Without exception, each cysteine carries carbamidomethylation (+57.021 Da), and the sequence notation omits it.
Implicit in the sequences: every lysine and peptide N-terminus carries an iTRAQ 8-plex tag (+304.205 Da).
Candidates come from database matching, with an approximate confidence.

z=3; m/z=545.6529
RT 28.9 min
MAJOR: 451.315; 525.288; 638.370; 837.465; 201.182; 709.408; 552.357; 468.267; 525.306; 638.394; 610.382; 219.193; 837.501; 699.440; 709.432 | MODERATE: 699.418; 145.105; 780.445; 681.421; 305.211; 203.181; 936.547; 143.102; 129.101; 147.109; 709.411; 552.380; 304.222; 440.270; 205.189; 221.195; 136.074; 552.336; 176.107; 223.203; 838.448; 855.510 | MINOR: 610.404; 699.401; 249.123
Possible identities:
- YGLAAGVFTK [0.99]
Modifications: only the fixed ones | Share of listed intensity explained: 54% | Bonds covered: 9 of 9 | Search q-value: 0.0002 | Order not fixed by the main ion series: none
Peak labels: 136.074 -> imm. Y, 249.123 -> internal FT, 305.211 -> whole tag, 440.270 -> a1, 451.315 -> y1, 468.267 -> b1, 525.306 -> b2, 552.357 -> y2, 610.382 -> a3, 638.370 -> b3, 681.421 -> y3-H2O, 699.440 -> y3, 709.411 -> b4, 780.445 -> b5, 837.465 -> b6, 837.501 -> y5-H2O, 855.510 -> y5, 936.547 -> b7

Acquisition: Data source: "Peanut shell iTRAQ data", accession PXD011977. The sample originates from Arachis hypogaea. Conditions of this sample: run type: fraction series; material: shell; extract: high-pH reversed-phase peptide fraction; itraq channels: mixed treatment conditions. The digest was prepared with trypsin. Instrument = TripleTOF 5600.